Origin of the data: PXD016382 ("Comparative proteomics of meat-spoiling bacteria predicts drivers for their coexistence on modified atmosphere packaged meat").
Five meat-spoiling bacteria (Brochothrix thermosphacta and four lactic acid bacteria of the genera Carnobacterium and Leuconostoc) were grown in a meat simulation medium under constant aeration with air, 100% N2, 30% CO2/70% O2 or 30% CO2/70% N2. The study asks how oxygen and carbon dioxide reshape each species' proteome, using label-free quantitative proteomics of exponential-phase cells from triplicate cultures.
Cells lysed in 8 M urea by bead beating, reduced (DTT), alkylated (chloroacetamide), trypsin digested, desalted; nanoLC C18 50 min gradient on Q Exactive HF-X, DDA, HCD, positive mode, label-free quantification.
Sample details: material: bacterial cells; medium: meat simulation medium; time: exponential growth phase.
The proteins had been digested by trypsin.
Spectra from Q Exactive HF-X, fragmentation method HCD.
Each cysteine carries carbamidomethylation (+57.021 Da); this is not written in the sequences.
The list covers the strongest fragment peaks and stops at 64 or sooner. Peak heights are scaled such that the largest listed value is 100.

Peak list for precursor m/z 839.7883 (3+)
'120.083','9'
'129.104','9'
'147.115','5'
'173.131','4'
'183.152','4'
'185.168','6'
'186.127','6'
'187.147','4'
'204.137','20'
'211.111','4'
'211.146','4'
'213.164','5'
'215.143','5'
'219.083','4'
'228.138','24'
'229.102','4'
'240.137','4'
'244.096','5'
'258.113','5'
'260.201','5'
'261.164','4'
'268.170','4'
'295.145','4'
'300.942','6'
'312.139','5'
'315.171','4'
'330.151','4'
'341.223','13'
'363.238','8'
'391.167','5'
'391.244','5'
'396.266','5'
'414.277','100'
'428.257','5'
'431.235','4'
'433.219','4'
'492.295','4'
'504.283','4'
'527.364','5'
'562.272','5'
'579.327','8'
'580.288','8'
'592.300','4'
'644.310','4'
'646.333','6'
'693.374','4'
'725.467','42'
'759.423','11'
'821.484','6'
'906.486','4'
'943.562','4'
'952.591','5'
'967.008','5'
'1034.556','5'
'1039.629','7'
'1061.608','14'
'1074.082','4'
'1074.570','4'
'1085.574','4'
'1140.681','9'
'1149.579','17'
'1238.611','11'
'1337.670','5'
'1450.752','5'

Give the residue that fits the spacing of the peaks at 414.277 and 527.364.
With a residue mass of 113.084, leucine or isoleucine (L/I) matches the gap of 113.087.

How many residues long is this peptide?
Its length is 23 residues.

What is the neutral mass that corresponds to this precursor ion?
2516.343 Da, from (m/z − 1.00728) × 3.

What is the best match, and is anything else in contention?
GKEIAM[Oxidation]IFQDPMTSLNPTIPIGK [confident, 99%]

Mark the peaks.
147.115 y1 +K | 204.137 y2 +G | 414.277 y4 +PI | 527.364 y5 +I | 725.467 y7 +PT | 363.238 y7++ | 952.591 y9 +LN | 1039.629 y10 +S | 1140.681 y11 +T | 186.127 b2 +GK | 315.171 b3 +E | 428.257 b4 +I | 646.333 b6 +AM[Oxidation] | 759.423 b7 +I | 906.486 b8 +F | 1034.556 b9 +Q | 1149.579 b10 +D | 129.104 y1-H2O | 396.266 y4-H2O | 1085.574 b10-CH4SO | 183.152 IP-CO internal | 187.147 TI-CO internal | 211.146 IP internal | 215.143 TI internal | 219.083 AM[Oxidation] internal | 228.138 LN internal | 229.102 PM internal | 244.096 QD internal | 261.164 IF internal | 268.170 PIG internal | 330.151 PMT internal | 391.167 FQD internal | 433.219 MTSL internal | 120.083 Imm-F